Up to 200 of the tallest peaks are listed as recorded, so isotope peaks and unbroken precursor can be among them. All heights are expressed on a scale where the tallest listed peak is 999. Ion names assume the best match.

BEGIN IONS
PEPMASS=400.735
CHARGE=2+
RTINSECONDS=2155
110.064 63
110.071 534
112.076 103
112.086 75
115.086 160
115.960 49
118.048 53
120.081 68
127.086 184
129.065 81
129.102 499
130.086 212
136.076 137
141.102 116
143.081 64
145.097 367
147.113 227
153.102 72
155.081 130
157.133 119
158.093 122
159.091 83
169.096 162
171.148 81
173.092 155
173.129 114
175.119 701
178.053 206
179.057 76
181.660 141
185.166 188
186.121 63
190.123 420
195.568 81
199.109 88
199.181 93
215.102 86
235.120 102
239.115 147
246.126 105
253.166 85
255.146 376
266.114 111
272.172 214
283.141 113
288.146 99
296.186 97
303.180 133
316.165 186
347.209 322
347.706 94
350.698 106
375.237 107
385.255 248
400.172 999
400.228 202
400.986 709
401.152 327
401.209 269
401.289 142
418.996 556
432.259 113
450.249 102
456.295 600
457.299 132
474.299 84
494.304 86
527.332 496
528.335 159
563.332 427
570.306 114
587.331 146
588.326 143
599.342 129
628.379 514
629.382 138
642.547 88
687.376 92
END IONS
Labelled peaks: y1 +R (175.119), y2 +P (272.172), y3 +L (385.255), y4 +A (456.295), y5 +A (527.332), y6 +T (628.379), b2 +AT (173.092), y1-17 (158.093), y2-17 (255.146), b2-18 (155.081), a2 (145.097), R-17 immonium (112.086), y4 iso1 (457.299), y5 iso1 (528.335), y6 iso1 (629.382)
First choice: ATTAALPR - 99%
Modifications: none
Chemical formula: C34H61N11O11
Bond coverage: 6 of 7
Source protein: Probable conserved transmembrane protein (Rv3645, I6X7Z3)
Protein positions: 22-29
Taxon: Mycobacterium tuberculosis
Measured neutral mass: 799.455 Da
Order taken from the database: A1-T2

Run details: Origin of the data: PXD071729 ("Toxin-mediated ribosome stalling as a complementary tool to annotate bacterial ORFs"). Derived from Mycobacterium tuberculosis H37Rv. Proteins were subjected to digestion with trypsin. Acquired on Orbitrap Eclipse.